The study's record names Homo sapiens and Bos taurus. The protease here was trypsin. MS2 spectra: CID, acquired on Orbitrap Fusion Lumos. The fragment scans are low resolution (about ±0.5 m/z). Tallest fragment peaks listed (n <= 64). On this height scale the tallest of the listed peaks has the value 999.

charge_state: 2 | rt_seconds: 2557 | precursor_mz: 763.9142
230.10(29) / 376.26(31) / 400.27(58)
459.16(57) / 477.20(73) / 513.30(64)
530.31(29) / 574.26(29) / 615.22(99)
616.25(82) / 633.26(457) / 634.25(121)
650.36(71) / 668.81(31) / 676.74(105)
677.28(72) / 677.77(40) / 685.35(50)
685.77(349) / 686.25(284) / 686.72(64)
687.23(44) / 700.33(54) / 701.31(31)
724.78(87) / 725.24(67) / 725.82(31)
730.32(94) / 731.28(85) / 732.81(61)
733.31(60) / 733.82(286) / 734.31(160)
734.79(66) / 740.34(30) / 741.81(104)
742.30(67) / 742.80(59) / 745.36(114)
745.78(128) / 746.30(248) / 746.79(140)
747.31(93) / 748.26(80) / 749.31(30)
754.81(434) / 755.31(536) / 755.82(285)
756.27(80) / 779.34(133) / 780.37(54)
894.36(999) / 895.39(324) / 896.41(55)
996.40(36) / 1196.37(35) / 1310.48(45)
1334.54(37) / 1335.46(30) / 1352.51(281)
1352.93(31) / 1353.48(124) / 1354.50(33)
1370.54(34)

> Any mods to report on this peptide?
Yes, record a TMT 6/10/11-plex tag on the N-terminus.

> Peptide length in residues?
The peptide is 11 residues long.

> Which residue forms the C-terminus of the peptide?
R, arginine.

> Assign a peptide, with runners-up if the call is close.
(tmt)-LGIHEDSTNRR
Match probability: 99%

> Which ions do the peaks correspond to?
* 633.26 = y5
* 400.27 = b2 +(tmt)-LG
* 513.30 = b3 +I
* 650.36 = b4 +H
* 779.34 = b5 +E
* 894.36 = b6 +D
* 1196.37 = b9 +STN
* 1352.51 = b10 +R
* 676.74 = b10^2
* 615.22 = y5-H2O
* 730.32 = y6-H2O
* 996.40 = y8-H2O
* 1334.54 = b10-H2O
* 754.81 = precursor-H2O^2
* 634.25 = y5 13C
* 780.37 = b5 13C
* 895.39 = b6 13C

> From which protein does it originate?
Heat shock protein HSP 90-beta (HSP90AB1, P08238, Homo sapiens), residues 439 to 449 (shared; other genes: 2).

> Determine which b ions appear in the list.
b2, b3, b4, b5, b6, b9 and b10.

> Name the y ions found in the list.
y5.

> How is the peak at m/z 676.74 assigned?
At m/z 676.74 the ion is b10^2, which denotes the first 10 residues (LGIHEDSTNR), charge 2+.